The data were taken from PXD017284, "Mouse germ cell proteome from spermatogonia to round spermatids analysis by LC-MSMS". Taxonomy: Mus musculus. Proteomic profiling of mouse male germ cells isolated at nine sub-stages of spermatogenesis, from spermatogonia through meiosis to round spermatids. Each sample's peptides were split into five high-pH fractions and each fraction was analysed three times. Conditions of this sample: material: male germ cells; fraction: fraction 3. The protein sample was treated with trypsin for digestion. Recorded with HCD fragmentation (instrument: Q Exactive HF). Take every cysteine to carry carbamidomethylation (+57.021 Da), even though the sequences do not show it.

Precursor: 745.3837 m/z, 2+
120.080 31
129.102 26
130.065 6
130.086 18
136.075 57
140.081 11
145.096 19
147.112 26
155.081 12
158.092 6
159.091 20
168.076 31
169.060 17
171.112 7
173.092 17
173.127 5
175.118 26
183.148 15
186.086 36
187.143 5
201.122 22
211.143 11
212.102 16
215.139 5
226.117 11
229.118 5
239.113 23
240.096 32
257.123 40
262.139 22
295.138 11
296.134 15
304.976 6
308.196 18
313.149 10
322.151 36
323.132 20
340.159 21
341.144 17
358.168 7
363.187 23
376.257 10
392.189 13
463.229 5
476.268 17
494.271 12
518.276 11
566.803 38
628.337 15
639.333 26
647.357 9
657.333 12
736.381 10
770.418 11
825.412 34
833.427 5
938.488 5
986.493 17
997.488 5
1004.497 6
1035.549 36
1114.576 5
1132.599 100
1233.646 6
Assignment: QGATPPIWYLTDK
Conf.: confident, 99%
Mods: none
Calculated mass: 1488.7613 Da
Mass error: -5.7 ppm
Matched intensity: 73%
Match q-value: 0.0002
Source protein: Double-stranded RNA-specific adenosine deaminase (Adar, Q99MU3)
Position in protein: 299-311
Neutral mass: 1488.753 Da
Matched peaks:
m/z 129.102: y1-18
m/z 130.086: y1-17
m/z 136.075: Imm-Y
m/z 145.096: int. AT-28
m/z 147.112: y1
m/z 155.081: int. AT-18
m/z 158.092: a2
m/z 159.091: Imm-W
m/z 168.076: b2-18
m/z 169.060: b2-17
m/z 173.092: int. AT
m/z 183.148: int. PI-28
m/z 186.086: b2
m/z 187.143: int. LT-28
m/z 211.143: int. PI
m/z 215.139: int. LT
m/z 239.113: b3-18
m/z 240.096: b3-17
m/z 257.123: b3
m/z 262.139: y2
m/z 308.196: int. PPI
m/z 340.159: b4-18
m/z 341.144: b4-17
m/z 358.168: b4
m/z 363.187: y3
m/z 463.229: int. IWY
m/z 476.268: y4
m/z 494.271: int. PPIW
m/z 518.276: y8^2
m/z 566.803: y9^2
m/z 639.333: y5
m/z 657.333: int. PPIWY
m/z 736.381: precursor-18^2
m/z 770.418: int. PPIWYL
m/z 825.412: y6
m/z 833.427: b8-18
m/z 938.488: y7
m/z 1035.549: y8
m/z 1114.576: y9-18
m/z 1132.599: y9
m/z 1233.646: y10